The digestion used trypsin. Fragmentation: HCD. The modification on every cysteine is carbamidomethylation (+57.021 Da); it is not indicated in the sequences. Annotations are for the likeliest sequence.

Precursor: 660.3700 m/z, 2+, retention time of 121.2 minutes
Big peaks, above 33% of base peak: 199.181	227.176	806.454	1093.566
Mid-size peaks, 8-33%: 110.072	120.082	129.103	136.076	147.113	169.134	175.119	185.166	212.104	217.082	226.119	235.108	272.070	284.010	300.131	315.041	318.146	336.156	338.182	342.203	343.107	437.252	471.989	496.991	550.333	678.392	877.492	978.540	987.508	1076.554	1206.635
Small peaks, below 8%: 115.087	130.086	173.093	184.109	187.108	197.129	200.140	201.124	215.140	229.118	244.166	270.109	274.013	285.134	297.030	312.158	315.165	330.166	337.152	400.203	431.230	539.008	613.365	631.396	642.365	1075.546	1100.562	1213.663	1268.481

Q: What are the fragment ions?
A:
ion	m/z
y1 +R	175.119
y2 +Y	338.182
y3 +V	437.252
y4 +I	550.333
y5 +Q	678.392
y6 +Q	806.454
y7 +A	877.492
y8 +T	978.540
y9 +D	1093.566
b2 +LL	227.176
b3 +D	342.203
a2	199.181
internal TA	173.093
internal LD-CO	201.124
internal DT	217.082
internal LD	229.118
internal LDT-H2O	312.158
internal LDT	330.166
Imm-Y	136.076

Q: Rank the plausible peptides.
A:
* LLDTAQQIVYR 99%

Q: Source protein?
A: Zinc finger protein 10 (ZNF10, P21506), residues 30 to 40.

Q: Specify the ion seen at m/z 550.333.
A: m/z 550.333, ion y4, the last 4 residues (IVYR), charge 1+.